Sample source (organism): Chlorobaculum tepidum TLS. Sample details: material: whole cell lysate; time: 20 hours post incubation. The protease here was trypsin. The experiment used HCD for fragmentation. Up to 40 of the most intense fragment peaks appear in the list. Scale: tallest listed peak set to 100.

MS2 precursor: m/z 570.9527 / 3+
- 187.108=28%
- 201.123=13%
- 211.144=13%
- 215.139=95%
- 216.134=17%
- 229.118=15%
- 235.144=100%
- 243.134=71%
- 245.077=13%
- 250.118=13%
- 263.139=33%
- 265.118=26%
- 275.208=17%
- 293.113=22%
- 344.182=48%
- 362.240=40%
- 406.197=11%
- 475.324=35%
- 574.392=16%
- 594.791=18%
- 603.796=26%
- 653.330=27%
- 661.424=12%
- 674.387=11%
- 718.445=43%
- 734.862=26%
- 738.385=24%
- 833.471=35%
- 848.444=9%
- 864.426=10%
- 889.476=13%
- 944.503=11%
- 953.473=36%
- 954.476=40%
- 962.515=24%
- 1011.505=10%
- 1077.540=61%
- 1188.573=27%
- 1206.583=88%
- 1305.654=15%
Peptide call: IEYVEDEDGSVISKK
Match confidence: 99%
Calculated mass: 1709.8360 Da; Share of listed intensity explained: 81%; Backbone bonds with an ion: 12 of 14; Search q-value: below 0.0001; Protein match: Isoleucine--tRNA ligase (ileS, Q8KFL5); Position in protein: 893-907; Species: Chlorobaculum tepidum; Measured neutral mass: 1709.836 Da
Fragment matches: 275.208 y2, 362.240 y3, 475.324 y4, 574.392 y5, 661.424 y6, 718.445 y7, 833.471 y8, 962.515 y9, 1077.540 y10, 1206.583 y11, 603.796 y11^2+, 1305.654 y12, 653.330 y12^2+, 734.862 y13^2+, 243.134 b2, 406.197 b3, 944.503 y9-H2O, 1188.573 y11-H2O, 594.791 y11-H2O^2+, 215.139 a2, 187.108 int. SV, 201.123 int. IS, 216.134 int. SK, 229.118 int. VE, 235.144 int. YV-CO, 245.077 int. ED, 263.139 int. YV, 265.118 int. EY-CO, 293.113 int. EY